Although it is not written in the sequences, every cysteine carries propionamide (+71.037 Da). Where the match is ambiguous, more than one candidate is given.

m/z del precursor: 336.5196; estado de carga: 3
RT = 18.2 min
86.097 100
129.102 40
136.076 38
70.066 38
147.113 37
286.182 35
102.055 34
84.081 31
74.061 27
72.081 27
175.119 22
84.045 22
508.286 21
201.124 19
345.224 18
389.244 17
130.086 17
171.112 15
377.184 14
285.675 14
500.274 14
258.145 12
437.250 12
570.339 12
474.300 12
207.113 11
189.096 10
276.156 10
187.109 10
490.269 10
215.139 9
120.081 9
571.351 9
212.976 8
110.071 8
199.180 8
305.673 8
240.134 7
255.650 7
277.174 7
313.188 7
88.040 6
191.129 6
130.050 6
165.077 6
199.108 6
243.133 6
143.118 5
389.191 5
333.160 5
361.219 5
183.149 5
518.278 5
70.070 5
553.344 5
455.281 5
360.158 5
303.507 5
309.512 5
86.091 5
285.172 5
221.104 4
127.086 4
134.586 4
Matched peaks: 74.061: y1++ | 84.045: immonium E-H2O | 84.081: immonium K-NH3 | 86.097: immonium L/I | 102.055: immonium E | 129.102: y1-H2O | 130.086: y1-NH3 | 147.113: y1 | 189.096: b3++ | 258.145: y2-H2O | 276.156: y2 | 313.188: b3-CH4SO | 360.158: b3-NH3 | 377.184: b3 | 389.244: y3 | 490.269: b4 | 500.274: y4-H2O | 518.278: y4
What it could be:
1. KTM(ox)LELEK | highly likely, 95%
Formula: C43H78N10O15S
Error: +0.1 ppm
Share of listed intensity explained: 45%
Backbone bonds with an ion: 5 of 7
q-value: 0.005
Protein: Secernin-1 (SCRN1, P83939)
Precursor neutral mass: 1006.537 Da

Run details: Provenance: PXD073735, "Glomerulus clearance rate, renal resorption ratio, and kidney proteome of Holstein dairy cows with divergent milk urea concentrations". Sample: Bos taurus. Sample conditions: strain: German Holstein; material: kidney cortex and medulla; medium: total mixed ration, 15% crude protein. The digesting enzyme was trypsin. MS/MS acquired on Q Exactive HF.